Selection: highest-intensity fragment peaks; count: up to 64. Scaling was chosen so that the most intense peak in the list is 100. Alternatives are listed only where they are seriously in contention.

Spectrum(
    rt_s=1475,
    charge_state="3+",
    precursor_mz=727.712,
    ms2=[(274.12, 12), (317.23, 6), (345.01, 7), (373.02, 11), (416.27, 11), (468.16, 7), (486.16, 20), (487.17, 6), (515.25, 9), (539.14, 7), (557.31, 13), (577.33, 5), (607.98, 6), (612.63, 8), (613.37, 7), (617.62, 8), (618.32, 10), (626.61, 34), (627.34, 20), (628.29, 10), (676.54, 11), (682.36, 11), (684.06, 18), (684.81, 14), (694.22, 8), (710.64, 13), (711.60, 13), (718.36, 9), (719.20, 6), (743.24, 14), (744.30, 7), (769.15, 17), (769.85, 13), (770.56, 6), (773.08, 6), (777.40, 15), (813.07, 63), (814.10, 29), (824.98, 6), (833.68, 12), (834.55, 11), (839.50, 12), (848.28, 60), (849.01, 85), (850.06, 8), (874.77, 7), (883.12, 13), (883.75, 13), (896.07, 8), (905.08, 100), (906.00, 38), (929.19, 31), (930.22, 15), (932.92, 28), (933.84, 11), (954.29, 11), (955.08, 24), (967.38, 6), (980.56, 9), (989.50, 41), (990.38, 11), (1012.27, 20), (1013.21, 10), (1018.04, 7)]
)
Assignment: TGDVLASWHEGVDADLVVLGK
How sure: 0.99
Molecular formula: C97H153N25O32
Monoisotopic mass: 2180.1113 Da
Bonds covered: 18 of 20
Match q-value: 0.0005
Stretches of unproven order: T1-G2, E10-G11
What each peak is:
- 345.01: a4+
- 373.02: b4+
- 416.27: y4+
- 468.16: b5-H2O+
- 486.16: b5+
- 487.17: b5+ isotope
- 515.25: y5+
- 539.14: b6-H2O+
- 577.33: b11++
- 607.98: y12++
- 617.62: b12-H2O++
- 626.61: b12++
- 676.54: y13++
- 684.06: b13++
- 710.64: b14-H2O++
- 743.24: y7+
- 744.30: y7+ isotope
- 769.15: y14++
- 777.40: b15++
- 813.07: y15++
- 833.68: b16++
- 848.28: y16++
- 883.75: b17++
- 905.08: y17++
- 929.19: y9+
- 930.22: y9+ isotope
- 932.92: b18++
- 954.29: y18++
- 967.38: b9+
- 989.50: b19++
- 1012.27: y19++
- 1018.04: b20++

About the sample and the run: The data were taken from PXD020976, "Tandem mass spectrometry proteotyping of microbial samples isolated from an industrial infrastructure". Cleaved with trypsin. The measurements were made on LTQ Orbitrap. Expect fragment mass errors of up to 0.5 m/z.